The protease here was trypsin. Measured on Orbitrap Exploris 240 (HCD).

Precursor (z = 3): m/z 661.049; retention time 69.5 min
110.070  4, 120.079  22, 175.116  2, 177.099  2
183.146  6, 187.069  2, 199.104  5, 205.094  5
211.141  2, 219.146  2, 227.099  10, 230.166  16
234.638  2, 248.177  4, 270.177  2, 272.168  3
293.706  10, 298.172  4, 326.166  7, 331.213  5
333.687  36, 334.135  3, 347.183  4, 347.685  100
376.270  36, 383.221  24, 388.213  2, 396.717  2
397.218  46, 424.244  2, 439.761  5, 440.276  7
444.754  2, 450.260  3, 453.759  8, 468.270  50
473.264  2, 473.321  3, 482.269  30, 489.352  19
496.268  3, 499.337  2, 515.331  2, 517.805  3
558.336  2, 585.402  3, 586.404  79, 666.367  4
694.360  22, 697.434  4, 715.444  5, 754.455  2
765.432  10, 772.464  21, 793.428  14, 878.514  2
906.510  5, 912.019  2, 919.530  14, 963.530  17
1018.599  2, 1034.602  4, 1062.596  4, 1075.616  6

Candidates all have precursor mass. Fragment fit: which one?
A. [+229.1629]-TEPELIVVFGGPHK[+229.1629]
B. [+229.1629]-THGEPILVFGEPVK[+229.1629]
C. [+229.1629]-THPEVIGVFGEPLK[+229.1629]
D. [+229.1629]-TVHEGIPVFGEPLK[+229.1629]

Answer: C

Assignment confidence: very strong
Ions assigned:
mz,ion
347.685,b4^2
586.404,y3
468.270,b2
397.218,b5^2
376.270,y1
482.269,b7^2
694.360,b4
120.079,F immonium
772.464,y5
489.352,y2
963.530,b7
230.166,whole tag
793.428,b5
919.530,y6
227.099,int(PE)
765.432,a5
293.706,y3^2
453.759,b6^2
326.166,int(PEV)
440.276,a2
183.146,int(PL-28)
1075.616,y8
331.213,b1
906.510,b6
199.104,int(PE-28)
715.444,y4
205.094,int(FG)
1034.602,a8
110.070,H immonium
1062.596,b8
697.434,y4-18
666.367,a4
334.135,int(FGE)
450.260,b2-18
496.268,int(PEVIG)
444.754,b6-18^2
754.455,y5-18
878.514,a6
388.213,b5-18^2
270.177,int(VIG)
177.099,int(FG-28)
234.638,b2^2
187.069,int(GE)
1018.599,y7
211.141,int(PL)
473.264,b7-18^2